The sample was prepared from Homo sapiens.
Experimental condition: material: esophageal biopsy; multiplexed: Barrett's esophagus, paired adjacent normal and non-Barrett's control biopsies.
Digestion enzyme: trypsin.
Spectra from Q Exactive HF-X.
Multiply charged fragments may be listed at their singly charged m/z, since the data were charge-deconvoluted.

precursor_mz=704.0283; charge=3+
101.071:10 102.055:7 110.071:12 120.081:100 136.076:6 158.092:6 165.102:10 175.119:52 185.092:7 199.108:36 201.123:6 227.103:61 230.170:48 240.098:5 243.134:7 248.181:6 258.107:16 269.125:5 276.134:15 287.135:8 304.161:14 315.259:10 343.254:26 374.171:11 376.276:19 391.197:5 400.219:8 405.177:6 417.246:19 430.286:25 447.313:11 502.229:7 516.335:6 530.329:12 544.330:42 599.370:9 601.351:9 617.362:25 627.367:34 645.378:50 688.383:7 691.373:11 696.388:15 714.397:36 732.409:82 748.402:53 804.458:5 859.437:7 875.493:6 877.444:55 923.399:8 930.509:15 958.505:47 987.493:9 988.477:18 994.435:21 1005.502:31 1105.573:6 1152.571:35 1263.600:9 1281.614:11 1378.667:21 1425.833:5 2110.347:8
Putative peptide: [TMT6plex]-LSNTSPEFQEMSLLER
Confidence in the match: 99%
Mods: a TMT 6/10/11-plex tag on the N-terminus | Calculated mass: 2109.0615 Da | Error: +0.7 ppm | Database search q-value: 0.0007 | Neutral mass: 2109.063 Da | Order not fixed by the main ion series: none
Peaks accounted for: 120.081: Imm-F; 732.409: b5; 227.103: PE internal; 877.444: y7; 748.402: y6; 175.119: y1; 645.378: b4; 230.170: cleaved tag; 958.505: b7; 544.330: b3; 199.108: PE-CO internal; 714.397: b5-H2O; 1152.571: y9; 627.367: b4-H2O; 1005.502: y8; 343.254: b1; 617.362: y5; 430.286: b2; 1378.667: y11; 417.246: y3; 988.477: y8-NH3; 258.107: QE internal; 930.509: a7; 276.134: FQ internal; 304.161: y2; 530.329: y4; 1281.614: y10; 374.171: PEF internal; 101.071: Imm-Q; 315.259: a1; 987.493: y8-H2O; 1263.600: y10-H2O; 287.135: y2-NH3; 400.219: y3-NH3; 102.055: Imm-E; 185.092: SP internal; 502.229: PEFQ internal; 859.437: y7-H2O; 243.134: LE internal; 201.123: SL internal; 516.335: a3; 158.092: y1-NH3; 405.177: EFQ internal; 1105.573: b8; 240.098: QE-H2O internal